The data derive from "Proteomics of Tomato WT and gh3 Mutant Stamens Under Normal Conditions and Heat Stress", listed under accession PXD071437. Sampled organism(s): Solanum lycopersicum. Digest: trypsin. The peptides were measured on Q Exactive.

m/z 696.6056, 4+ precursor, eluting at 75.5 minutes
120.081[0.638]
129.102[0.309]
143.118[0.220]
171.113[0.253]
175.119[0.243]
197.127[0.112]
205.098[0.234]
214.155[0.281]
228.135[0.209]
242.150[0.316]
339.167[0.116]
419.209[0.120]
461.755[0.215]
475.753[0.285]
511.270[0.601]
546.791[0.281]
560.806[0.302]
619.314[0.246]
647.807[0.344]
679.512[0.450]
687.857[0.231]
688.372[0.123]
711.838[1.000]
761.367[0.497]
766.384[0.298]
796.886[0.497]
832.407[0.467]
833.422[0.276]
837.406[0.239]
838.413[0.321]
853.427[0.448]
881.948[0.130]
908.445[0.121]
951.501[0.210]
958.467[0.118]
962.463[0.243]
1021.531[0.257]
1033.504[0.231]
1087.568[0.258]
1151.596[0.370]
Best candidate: HKIEEEIAAVAAVGAGGFAFHEHHQK
Certainty: highly likely
Modifications: none; Calculated mass: 2782.3939 Da; Error: -0.2 ppm; Bonds covered: 10 of 25; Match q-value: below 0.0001
Marked peaks:
m/z 711.838: y13++
m/z 120.081: Imm-F
m/z 511.270: b9++
m/z 796.886: y15++
m/z 761.367: y14++
m/z 832.407: y16++
m/z 647.807: y11++
m/z 242.150: internal AAV
m/z 129.102: y1-H2O
m/z 560.806: b10++
m/z 766.384: b6
m/z 475.753: b8++
m/z 1021.531: b9
m/z 171.113: internal AV
m/z 619.314: b5-H2O
m/z 962.463: y7
m/z 205.098: internal GF
m/z 1033.504: y8
m/z 143.118: internal AV-CO
m/z 228.135: internal AVG
m/z 881.948: y17++
m/z 908.445: y18-H2O++